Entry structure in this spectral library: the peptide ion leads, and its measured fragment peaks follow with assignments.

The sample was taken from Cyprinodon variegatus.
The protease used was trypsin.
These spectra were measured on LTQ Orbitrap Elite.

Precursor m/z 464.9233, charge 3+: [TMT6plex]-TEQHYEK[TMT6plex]
101.07 4 imm(Q)
102.06 2 imm(E)
110.07 100 imm(H)
136.08 27 imm(Y)
173.15 4
175.12 3
186.15 2
188.16 2
221.10 6
221.16 2
223.16 4
230.17 30 whole tag
248.18 4
249.10 4
251.25 32
253.24 31
255.25 69
255.26 20
257.26 19
257.27 14
258.15 1
261.27 10
265.12 1
273.14 4 internal HY-CO
287.19 2
301.13 2 internal HY
303.22 6 a1
313.21 1
331.22 13 b1
331.68 2
332.19 1
354.68 2 b4-NH3++
367.23 2
375.27 1
376.28 23 y1
403.22 3 y4++
412.16 2
429.09 5
432.27 15 a2
442.25 2 b2-H2O
445.77 15
459.26 2
460.26 52 b2
477.29 22
487.31 5 y2-H2O
504.32 1
505.32 37 y2
509.25 1 b6++
544.29 2
560.32 28 a3
570.31 2 b3-H2O
571.29 1 b3-NH3
587.31 2
588.32 55 b3
650.37 2 y3-H2O
668.38 35 y3
677.35 2
680.36 20
697.38 20 a4
725.38 9 b4
790.43 2
805.44 3 y4
1043.61 1
1247.98 1
Est. probability: 0.99

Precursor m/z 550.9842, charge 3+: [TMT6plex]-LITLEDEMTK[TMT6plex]
102.05 27 imm(E)
104.05 13 imm(M)
207.47 8
217.08 8
227.07 8
227.85 8
230.17 61 whole tag
244.16 7
245.08 10
251.25 34
253.24 28
255.25 36
255.26 25
257.26 18
259.26 10
259.28 11
261.27 15
282.25 7
284.62 7
293.17 8
315.26 12 a1
334.07 7
343.25 49 b1
359.37 7
367.90 7
374.01 8
376.28 32 y1
397.92 7
410.15 7
419.18 8
429.09 39
456.34 64 b2
459.32 14 y2-H2O
472.14 7
477.32 42 y2
528.83 7
539.38 32 b3-H2O
553.62 7
556.21 8
557.39 100 b3
570.86 10
590.36 12 y3-H2O
608.36 14 y3
641.76 8
670.47 27 b4
671.41 9
728.42 9
750.88 9
865.58 10
882.24 10
903.19 11
911.52 14
914.53 26 b6
1037.53 11
1085.68 13
1162.90 11
1204.19 12
1220.96 12
1419.76 12
1450.53 12
1466.60 13
1487.69 15
1487.87 12
1534.67 14
Est. probability: 0.99